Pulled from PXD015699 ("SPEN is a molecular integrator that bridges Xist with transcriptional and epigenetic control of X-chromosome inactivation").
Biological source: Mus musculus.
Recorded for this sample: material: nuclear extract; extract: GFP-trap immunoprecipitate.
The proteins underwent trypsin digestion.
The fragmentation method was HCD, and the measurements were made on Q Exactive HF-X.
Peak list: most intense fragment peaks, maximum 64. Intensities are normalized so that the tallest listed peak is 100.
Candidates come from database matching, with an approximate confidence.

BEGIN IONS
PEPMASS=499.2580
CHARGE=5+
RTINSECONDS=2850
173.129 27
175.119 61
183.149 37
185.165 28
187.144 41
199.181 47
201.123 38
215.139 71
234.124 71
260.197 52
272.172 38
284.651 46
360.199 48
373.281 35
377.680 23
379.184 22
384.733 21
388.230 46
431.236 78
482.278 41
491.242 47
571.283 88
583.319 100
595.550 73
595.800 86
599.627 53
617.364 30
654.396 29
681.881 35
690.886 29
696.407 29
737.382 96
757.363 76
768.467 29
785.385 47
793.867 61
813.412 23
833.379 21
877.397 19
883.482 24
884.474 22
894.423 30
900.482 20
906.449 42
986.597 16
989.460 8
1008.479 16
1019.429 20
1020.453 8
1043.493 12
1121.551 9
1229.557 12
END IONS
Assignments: internal PERST (571.283); y4+ (431.236); b2+ (215.139); y1+ (175.119); y14++ (793.867); y16+++ (599.627); y3+ (360.199); y5++ (284.651); b7-H2O++ (388.230); a2+ (187.144); b6+ (696.407); y7++ (377.680)
Ranked matches: {"ITLRPDPLPERSTFDADHAGQR": "90%"}
Modifications: none | Chemical formula: C107H170N34O35 | Mass error: -1.3 ppm | Backbone bonds with an ion: 8 of 21 | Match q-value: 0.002 | Protein match: YLP motif-containing protein 1 (Ylpm1, Q9R0I7) | Position in protein: 904-925 | Taxon: Mus musculus | Measured neutral mass: 2491.254 Da | Order not shown by the fragments: I1-T2, L3-D6, P7-L8, P9-D15, A16-D17, G20-Q21